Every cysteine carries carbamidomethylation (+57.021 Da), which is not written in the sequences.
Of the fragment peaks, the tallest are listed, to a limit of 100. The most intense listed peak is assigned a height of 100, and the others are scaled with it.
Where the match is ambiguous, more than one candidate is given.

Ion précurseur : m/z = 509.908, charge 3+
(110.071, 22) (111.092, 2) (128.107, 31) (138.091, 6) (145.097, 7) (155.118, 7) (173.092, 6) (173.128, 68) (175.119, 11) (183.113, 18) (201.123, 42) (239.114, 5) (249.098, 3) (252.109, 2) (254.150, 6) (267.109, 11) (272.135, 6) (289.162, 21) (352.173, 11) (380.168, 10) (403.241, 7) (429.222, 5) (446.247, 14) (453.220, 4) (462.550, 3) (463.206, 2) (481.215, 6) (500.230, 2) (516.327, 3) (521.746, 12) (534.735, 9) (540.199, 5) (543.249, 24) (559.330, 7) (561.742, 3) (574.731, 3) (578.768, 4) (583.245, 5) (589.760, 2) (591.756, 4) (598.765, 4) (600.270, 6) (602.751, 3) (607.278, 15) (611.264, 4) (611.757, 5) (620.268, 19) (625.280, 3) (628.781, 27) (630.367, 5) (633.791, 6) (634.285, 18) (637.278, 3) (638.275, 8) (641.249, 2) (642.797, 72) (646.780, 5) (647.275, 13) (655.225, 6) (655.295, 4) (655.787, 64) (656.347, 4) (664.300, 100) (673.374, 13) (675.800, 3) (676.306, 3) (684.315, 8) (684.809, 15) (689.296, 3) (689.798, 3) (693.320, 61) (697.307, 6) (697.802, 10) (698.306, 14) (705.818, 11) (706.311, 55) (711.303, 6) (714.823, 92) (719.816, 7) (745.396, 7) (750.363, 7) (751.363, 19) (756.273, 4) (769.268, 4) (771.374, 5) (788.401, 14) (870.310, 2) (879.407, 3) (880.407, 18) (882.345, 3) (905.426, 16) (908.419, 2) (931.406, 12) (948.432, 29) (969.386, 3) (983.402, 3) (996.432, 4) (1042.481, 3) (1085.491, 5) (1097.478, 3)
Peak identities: 175.119 y1 +R; 289.162 y2 +N; 446.247 y3 +R[+0.9840]; 559.330 y4 +L; 673.374 y5 +N; 788.401 y6 +D; 948.432 y7 +C; 1085.491 y8 +H; 543.249 y8 2+; 600.270 y9 2+ +N; 628.781 y10 2+ +G; 664.300 y11 2+ +A; 714.823 y12 2+ +T; 201.123 b2 +VT; 969.386 b9; 272.135 y2-NH3; 429.222 y3-NH3; 656.347 y5-NH3; 771.374 y6-NH3; 931.406 y7-NH3; 534.735 y8-NH3 2+; 591.756 y9-NH3 2+; 655.295 y11-H2O 2+; 655.787 y11-NH3 2+; 705.818 y12-H2O 2+; 706.311 y12-NH3 2+; 183.113 b2-H2O; 254.150 b3-H2O; 173.128 a2; 145.097 int(TA-CO); 173.092 int(TA); 252.109 int(NH); 380.168 int(AGNH); 110.071 imm. H
First choice: VTAGNHCDNLR[+0.9840]NR
Est. probability: 90%
Modifications: citrullination on R11; Calculated monoisotopic mass: 1526.7008 Da; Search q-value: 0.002; Source protein: Keratin, type II cuticular Hb2 (KRT82, Q9NSB4); Residues: 320-332; Order taken from the database: none

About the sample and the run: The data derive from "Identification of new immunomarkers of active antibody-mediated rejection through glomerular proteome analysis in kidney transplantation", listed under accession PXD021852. The origin of the sample is Homo sapiens. Sample details: material: laser-microdissected glomeruli from FFPE kidney allograft biopsy. Digestion of the proteins employed trypsin. Instrument | Orbitrap Fusion Lumos.